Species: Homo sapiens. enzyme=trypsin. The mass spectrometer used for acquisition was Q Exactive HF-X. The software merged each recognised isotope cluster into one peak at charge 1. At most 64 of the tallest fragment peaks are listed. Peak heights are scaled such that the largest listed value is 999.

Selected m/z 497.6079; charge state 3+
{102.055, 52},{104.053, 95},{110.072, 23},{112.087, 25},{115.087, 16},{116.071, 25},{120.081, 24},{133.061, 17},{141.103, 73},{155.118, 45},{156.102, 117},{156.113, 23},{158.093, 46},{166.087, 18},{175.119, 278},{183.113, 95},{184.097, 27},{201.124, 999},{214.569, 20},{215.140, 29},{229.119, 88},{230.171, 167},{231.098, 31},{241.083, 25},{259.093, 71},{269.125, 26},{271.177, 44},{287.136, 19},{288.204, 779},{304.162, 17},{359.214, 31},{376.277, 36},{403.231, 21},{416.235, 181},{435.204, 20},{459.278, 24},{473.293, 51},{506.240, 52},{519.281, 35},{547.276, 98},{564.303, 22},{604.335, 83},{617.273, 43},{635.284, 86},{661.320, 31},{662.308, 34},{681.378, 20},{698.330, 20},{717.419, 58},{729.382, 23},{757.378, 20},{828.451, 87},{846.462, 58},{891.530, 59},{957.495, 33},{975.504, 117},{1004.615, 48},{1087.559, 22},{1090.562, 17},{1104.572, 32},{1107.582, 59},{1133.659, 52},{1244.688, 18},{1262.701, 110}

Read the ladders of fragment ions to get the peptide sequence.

The precursor is at m/z 497.6079, its charge is 3+, and its neutral mass is 1489.802 Da.

y ions: C-terminus first, starting mass water plus a proton (19.018):
y1 175.119: +156.101 = R
y2 288.204: +113.085 = L/I
y3 403.231: +115.027 = D
y5 891.530: +488.299 = tentatively K(+229.16) + M, order unknown
y6 1004.615: +113.085 = L/I
y7 1133.659: +129.044 = E
y8 1262.701: +129.042 = E
From the last y ion to the intact peptide (MH+): 228.11 = tentatively D + L/I, or E + V, or M + P, order unknown

So far the sequence reads [gap 228.11]EEL[gap 488.299]DLR, with masses in place of the unread parts. Leu and Ile weigh the same, so both are written L.

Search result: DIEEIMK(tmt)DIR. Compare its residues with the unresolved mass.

- DI: calculated 228.111, observed 228.11
- MK(tmt): calculated 488.298, observed 488.299
Total: 1489.801 Da calculated, 1489.802 Da from the precursor.

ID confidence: high
Fragment ions:
- imm. E, 102.055
- imm. M, 104.053
- imm. R-NH3, 112.087
- y_1-NH3, 158.093
- y_1, 175.119
- a_2, 201.124
- b_2, 229.119
- cleaved tag, 230.171
- internal EE-CO, 231.098
- internal EE-H2O, 241.083
- internal EE, 259.093
- y_2-NH3, 271.177
- y_2, 288.204
- y_3, 403.231
- internal K(tmt)D, 473.293
- internal MK(tmt)D, 604.335
- internal IMK(tmt)D, 717.419
- y_5, 891.530
- y_6, 1004.615
- y_7, 1133.659
- y_8-H2O, 1244.688
- y_8, 1262.701